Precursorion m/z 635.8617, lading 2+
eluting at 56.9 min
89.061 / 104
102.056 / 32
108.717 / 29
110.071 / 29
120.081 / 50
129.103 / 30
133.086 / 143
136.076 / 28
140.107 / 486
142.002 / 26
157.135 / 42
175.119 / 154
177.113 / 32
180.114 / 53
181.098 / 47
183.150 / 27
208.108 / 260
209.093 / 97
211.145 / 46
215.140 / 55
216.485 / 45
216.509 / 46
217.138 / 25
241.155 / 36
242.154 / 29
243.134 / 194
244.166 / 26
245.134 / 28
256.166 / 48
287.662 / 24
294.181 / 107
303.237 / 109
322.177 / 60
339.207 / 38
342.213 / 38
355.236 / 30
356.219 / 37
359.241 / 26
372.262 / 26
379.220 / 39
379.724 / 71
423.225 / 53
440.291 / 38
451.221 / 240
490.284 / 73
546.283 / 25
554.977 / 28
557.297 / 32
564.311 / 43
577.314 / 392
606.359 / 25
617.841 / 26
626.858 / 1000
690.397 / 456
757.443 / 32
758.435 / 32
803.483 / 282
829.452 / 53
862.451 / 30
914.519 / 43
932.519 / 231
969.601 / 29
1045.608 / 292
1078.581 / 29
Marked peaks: 175.119 = y1 | 359.241 = y2 | 490.284 = y3 | 577.314 = y4 | 690.397 = y5 | 803.483 = y6 | 932.519 = y7 | 1045.608 = y8 | 339.207 = b3 | 342.213 = y2-17 | 914.519 = y7-18 | 208.108 = b2-18 | 209.093 = b2-17 | 322.177 = b3-17 | 451.221 = b4-17 | 626.858 = precursor-18^2+ | 183.150 = internal PI-28 | 211.145 = internal PI | 215.140 = internal IE-28 | 243.134 = internal IE | 356.219 = internal IEL | 102.056 = imm E
Top hit: QPIELLSMK(+56.03)R
ID confidence: probable
Mods: propionylation on K9
Precursor mass error: -2.1 ppm
Cleavages seen: 8 of 9
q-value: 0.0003
Measured neutral mass: 1269.709 Da
Residues the ladder does not order: Q1-P2

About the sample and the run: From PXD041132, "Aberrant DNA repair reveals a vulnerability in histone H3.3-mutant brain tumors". The sample under study is from Homo sapiens. Sample conditions: strain: U2OS; material: cells (histone gel bands from total extract). The proteins had been digested by trypsin. MS2 spectra: HCD, acquired on Q Exactive HF.